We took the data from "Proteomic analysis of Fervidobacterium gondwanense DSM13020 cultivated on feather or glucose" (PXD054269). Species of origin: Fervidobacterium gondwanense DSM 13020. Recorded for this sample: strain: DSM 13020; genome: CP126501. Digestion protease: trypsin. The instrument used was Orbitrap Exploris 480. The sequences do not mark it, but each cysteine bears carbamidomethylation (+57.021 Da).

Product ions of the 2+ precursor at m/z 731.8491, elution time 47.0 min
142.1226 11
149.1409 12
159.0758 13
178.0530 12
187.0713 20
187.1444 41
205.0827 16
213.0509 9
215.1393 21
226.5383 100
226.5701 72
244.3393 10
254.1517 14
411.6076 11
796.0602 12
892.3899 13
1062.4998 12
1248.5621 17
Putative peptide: LTGEGLSDKIEDAD, very likely
Elemental formula: C60H99N15O27; Share of listed intensity explained: 37%; Bond coverage: 4 of 13; Species: Fervidobacterium gondwanense; Specificity: one end was not made by the enzyme
Ion assignments:
a2	187.1444
b2	215.1393
y2-H2O	187.0713
y12	1248.5621
y2	205.0827
b3-H2O	254.1517
y8	892.3899
y10	1062.4998